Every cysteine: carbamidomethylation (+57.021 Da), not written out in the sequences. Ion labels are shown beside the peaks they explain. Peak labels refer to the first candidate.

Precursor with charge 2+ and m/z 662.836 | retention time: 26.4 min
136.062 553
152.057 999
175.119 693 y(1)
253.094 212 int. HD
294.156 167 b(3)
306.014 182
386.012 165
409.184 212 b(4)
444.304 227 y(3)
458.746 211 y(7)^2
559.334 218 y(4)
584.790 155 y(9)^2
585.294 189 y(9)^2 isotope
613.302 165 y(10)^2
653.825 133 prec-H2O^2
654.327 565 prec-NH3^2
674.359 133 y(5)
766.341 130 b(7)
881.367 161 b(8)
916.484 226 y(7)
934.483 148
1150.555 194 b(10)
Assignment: VGHDLEDDIRR (0.99)
PTMs: none
Elemental formula: C54H89N19O20
Theoretical neutral mass: 1323.6531 Da
Explained intensity: 66%
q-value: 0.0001
Taxon: Brucella abortus
Neutral mass: 1323.657 Da

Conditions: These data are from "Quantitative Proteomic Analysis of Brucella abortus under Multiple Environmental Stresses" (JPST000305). The sample originates from Brucella abortus. Proteolytic enzyme: trypsin. The instrument in this experiment was Q Exactive.